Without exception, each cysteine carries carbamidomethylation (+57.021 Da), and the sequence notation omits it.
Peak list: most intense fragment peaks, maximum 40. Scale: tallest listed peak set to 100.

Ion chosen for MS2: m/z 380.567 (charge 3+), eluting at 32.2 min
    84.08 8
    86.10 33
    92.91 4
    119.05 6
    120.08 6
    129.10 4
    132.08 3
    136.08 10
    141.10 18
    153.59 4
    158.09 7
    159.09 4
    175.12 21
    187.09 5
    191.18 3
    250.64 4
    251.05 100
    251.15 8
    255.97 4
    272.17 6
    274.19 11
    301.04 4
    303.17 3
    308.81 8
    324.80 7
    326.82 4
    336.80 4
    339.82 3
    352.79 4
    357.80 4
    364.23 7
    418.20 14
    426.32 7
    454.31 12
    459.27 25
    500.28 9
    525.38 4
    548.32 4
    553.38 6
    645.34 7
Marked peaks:
mz,ion
175.12,y1 +R
274.19,y2 +V
500.28,y4 +PE
250.64,y4++
454.31,b4
553.38,b5 +V
158.09,y1-NH3
426.32,a4
525.38,a5
86.10,imm(L/I)
Peptide: RLLAVSPEVR
Est. probability: 99%
Alternative assignments: n/a
Modifications: none
Calculated mass: 1138.6822 Da
Intensity explained: 28%
Bond coverage: 5 of 9
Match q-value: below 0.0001
Protein's organism: Nitrospira moscoviensis
Precursor neutral mass: 1138.679 Da
Residues the ladder does not order: R1-A4, P7-E8

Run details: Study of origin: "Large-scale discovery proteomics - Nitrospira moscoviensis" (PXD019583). This one is from Nitrospira moscoviensis. Deep discovery proteomics of the nitrite-oxidizing bacterium Nitrospira moscoviensis grown on nitrite in a membrane bioreactor, to confirm expression of a genome-scale metabolic model. A soluble/whole-cell protein digest was split into 8 high pH reversed-phase fractions, and a membrane protein fraction was digested with five protease schemes; each was injected in duplicate. Sample details: run type: fraction series; strain: M-1; genome: NZ_CP011801.1; material: cells; medium: NOB mineral salts medium with nitrite; setting: membrane bioreactor, steady state; extract: soluble protein fraction, high pH reversed-phase fractionated; fraction: high pH fraction 8. The peptides come from proteins digested with trypsin. Run on Q Exactive.